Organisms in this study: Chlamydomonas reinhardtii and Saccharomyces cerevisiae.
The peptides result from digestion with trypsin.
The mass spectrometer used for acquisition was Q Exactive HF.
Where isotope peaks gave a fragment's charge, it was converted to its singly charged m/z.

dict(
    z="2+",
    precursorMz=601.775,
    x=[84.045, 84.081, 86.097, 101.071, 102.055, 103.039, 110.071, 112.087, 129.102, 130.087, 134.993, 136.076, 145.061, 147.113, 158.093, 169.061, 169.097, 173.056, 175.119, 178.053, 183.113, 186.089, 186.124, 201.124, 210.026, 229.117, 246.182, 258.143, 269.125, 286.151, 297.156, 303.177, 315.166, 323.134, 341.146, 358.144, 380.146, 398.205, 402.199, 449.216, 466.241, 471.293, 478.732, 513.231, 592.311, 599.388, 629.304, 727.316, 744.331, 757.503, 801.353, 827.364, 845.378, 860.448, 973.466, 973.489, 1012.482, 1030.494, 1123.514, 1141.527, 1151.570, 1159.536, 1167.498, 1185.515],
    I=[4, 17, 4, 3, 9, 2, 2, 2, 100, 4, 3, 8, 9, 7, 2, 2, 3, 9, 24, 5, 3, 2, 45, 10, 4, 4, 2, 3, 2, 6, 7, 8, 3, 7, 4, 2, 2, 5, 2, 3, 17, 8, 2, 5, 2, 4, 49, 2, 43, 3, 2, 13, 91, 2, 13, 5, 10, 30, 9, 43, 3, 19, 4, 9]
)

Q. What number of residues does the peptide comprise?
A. Length: 9 residues.

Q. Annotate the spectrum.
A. 84.045: immonium E-H2O, 84.081: immonium K-NH3, 101.071: immonium Q, 102.055: immonium E, 112.087: immonium R-NH3, 136.076: immonium Y, 145.061: a1+, 158.093: y1-NH3+, 173.056: b1+, 175.119: y1+, 186.124: int GK, 286.151: y2-NH3+, 303.177: y2+, 341.146: b3-NH3+, 380.146: int TDY, 402.199: int GKTD, 449.216: y3-NH3+, 466.241: y3+, 478.732: y7-NH3++, 629.304: y4+, 744.331: y5+, 827.364: y6-H2O+, 845.378: y6+, 973.466: y7+, 1012.482: y8-H2O+, 1030.494: y8+

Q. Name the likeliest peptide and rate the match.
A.
  (+43.01)-EGKTDYYQR	good

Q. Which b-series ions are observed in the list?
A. b1.

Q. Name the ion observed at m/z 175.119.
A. Assignment for m/z 175.119: y1+, i.e. the last residue (R), charge 1+.